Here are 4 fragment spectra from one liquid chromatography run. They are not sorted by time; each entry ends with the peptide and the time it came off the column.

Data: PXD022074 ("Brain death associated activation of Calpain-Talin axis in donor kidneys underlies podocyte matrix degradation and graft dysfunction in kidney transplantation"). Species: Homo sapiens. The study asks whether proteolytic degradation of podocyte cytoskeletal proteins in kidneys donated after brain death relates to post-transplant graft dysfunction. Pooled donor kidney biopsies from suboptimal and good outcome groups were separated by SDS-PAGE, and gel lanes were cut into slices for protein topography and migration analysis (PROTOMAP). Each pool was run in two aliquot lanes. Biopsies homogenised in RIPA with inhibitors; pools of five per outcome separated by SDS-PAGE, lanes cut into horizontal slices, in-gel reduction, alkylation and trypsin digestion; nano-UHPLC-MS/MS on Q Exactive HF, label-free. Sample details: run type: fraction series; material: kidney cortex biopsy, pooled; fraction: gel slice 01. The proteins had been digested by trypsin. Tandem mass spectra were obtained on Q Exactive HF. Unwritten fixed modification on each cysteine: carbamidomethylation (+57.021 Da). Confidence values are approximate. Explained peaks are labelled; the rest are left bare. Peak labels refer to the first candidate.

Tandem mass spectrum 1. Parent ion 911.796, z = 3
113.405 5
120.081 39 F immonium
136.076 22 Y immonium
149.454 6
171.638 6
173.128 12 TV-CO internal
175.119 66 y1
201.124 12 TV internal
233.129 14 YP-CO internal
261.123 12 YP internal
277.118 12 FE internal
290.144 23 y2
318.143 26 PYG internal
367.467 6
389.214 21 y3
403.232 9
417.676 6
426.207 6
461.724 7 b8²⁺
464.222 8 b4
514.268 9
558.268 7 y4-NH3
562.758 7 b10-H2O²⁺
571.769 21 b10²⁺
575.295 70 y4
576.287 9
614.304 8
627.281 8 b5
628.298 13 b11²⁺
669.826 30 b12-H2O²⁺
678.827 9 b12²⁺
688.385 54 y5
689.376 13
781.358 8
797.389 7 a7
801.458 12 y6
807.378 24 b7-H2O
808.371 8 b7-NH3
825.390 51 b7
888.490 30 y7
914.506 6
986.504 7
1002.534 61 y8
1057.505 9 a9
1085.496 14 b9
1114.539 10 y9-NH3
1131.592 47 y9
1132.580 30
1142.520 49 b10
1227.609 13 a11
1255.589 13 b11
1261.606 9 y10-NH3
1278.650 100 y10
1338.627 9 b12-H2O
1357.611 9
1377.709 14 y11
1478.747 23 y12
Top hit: YGSRYPTPYGITVFENSIIWVDR
Estimated confidence: secure
RT: 75.1 min

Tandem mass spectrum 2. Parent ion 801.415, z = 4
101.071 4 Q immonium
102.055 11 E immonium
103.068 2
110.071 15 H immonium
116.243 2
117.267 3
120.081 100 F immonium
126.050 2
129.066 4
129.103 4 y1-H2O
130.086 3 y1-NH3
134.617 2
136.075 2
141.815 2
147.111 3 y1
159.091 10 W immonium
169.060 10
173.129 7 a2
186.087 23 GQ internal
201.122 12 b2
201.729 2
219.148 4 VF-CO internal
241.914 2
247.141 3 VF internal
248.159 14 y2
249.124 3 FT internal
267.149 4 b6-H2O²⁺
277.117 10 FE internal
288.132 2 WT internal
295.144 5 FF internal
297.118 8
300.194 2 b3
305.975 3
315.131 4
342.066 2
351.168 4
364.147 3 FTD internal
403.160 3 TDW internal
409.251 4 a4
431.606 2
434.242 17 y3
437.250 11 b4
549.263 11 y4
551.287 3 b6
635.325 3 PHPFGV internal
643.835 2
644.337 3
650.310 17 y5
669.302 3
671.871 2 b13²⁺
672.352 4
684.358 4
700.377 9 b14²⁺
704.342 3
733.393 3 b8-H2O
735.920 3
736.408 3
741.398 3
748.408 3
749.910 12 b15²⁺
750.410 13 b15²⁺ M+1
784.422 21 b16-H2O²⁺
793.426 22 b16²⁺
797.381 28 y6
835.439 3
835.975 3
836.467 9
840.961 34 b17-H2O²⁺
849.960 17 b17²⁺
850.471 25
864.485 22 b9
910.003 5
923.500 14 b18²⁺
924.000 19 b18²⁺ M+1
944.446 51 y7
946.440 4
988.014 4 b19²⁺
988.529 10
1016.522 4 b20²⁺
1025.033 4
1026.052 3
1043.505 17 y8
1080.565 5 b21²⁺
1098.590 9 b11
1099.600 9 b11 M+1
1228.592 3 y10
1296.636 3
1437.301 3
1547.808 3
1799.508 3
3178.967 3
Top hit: TVVHGGSLIPHPFGVSLFEGQVFFTDWTK
Estimated confidence: secure
RT: 77.0 min

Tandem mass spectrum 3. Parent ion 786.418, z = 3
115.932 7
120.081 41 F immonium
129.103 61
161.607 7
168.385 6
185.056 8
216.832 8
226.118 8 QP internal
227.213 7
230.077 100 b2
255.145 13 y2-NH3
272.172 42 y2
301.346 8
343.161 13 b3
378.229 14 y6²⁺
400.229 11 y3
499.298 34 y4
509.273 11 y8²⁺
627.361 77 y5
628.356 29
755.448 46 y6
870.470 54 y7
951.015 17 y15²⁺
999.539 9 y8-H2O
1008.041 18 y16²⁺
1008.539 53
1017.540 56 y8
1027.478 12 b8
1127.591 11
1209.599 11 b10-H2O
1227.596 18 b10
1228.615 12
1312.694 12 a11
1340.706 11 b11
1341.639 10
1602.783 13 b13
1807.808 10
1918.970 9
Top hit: DNINWLRDVTIFDKQVQPR
Estimated confidence: secure
RT: 63.7 min

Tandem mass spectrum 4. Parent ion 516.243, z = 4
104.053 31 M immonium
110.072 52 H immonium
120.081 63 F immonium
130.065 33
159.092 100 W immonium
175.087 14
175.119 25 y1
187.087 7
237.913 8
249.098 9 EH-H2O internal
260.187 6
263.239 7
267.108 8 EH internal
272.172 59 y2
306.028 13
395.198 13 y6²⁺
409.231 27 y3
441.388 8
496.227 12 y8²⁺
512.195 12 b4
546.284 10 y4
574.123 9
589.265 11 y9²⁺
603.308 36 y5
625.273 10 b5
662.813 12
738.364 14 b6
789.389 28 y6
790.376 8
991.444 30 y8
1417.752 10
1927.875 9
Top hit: MNEHLLFWSDWGHHPR
Estimated confidence: secure
RT: 66.1 min